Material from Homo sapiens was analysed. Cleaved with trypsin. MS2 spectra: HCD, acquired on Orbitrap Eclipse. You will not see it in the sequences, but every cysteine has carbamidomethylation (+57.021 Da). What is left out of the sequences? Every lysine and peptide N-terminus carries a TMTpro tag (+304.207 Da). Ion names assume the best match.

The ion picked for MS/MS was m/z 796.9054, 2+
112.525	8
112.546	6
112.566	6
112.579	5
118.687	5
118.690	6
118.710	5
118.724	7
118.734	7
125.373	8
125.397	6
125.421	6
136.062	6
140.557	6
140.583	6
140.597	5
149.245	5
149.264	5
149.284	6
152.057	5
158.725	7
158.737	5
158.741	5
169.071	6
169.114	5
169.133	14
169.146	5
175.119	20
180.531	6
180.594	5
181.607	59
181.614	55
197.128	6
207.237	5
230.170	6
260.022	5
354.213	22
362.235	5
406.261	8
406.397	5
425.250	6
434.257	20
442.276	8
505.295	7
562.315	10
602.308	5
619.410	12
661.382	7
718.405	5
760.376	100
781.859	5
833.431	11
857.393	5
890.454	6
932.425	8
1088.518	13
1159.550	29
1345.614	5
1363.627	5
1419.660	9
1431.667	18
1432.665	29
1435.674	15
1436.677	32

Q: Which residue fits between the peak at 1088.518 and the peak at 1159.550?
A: That is a gap of 71.032, so it matches alanine (A) (residue mass 71.037).

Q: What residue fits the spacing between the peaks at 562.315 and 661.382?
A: A residue mass of 99.068, that of valine (V), matches the observed gap of 99.067.

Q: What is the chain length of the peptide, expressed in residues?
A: A total of 13 residues.

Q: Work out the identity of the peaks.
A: 175.119 y1 | 442.276 y4 | 602.308 y5 | 760.376 y7 | 932.425 y9 | 1088.518 y11 | 1159.550 y12 | 434.257 b1 | 505.295 b2 | 562.315 b3 | 661.382 b4 | 718.405 b5 | 833.431 b6 | 890.454 b7 | 354.213 y3-NH3 | 425.250 y4-NH3 | 857.393 y8-H2O | 406.261 a1

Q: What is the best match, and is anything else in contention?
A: EAGVGN(deam)GTCAPVR 99%

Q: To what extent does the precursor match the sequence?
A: The error is +0.8 ppm relative to the theoretical m/z of 796.9047.

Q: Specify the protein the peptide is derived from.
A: m7GpppX diphosphatase (DCPS, Q96C86), residues 29 to 41.